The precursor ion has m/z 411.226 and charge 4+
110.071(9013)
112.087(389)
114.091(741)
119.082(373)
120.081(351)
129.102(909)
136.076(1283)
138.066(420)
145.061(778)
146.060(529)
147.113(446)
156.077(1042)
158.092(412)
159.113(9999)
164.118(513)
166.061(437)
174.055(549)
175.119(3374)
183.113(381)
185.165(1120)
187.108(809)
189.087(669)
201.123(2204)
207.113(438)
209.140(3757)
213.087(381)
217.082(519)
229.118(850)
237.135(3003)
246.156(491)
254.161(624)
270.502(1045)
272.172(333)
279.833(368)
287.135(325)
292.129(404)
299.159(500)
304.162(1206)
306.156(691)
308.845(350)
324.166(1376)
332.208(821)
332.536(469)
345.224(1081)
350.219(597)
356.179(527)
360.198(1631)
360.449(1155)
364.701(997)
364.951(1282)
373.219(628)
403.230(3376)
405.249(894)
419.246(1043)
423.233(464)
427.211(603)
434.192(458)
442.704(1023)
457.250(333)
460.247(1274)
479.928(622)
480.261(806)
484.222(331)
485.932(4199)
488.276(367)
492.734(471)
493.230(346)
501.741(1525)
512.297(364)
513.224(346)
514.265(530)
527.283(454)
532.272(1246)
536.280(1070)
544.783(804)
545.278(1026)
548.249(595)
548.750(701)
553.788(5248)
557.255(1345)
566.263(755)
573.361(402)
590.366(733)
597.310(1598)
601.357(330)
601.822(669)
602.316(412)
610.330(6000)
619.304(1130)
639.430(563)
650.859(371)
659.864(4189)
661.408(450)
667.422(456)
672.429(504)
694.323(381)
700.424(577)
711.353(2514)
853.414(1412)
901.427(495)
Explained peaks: 159.11 = a2 | 110.07 = imm H | 610.33 = y10^2+ | 553.79 = y9^2+ | 485.93 = y12^3+ | 659.86 = y11^2+ | 209.14 = internal-VH-CO | 403.23 = y3 | 175.12 = y1 | 237.14 = internal-VH | 201.12 = internal-EV-CO | 853.41 = y7 | 324.17 = b3 | 364.95 = y12^4+ isotope | 532.27 = y4 | 304.16 = y2 | 619.30 = y5 | 545.28 = y9-NH3^2+ | 364.70 = y12^4+ | 229.12 = internal-EV | 187.11 = b2 | 544.78 = y9-H2O^2+ | 306.16 = b3-H2O | 189.09 = internal-SE-CO | 601.82 = y10-NH3^2+ | 254.16 = internal-PR | 427.21 = y7^2+ | 350.22 = internal-HVI | 514.27 = y4-H2O | 217.08 = internal-SE | 423.23 = b4 | 158.09 = y1-NH3 | 112.09 = imm R-NH3 | 650.86 = y11-H2O^2+ | 488.28 = internal-PRPH | 512.30 = b9^2+ | 287.14 = y2-NH3
Proposed peptides: {"SVHVIPRPHSEVER": 0.99}
Chemical formula: C71H116N24O21
Theoretical neutral mass: 1640.8747 Da
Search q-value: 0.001
Observed mass: 1640.875 Da
Cleavage: one end was not made by the enzyme
Stretches of unproven order: S1-V2, P6-R7, P8-H9

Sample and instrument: Digestion was done with trypsin. Spectra were acquired by HCD fragmentation; the instrument was Orbitrap Exploris 480.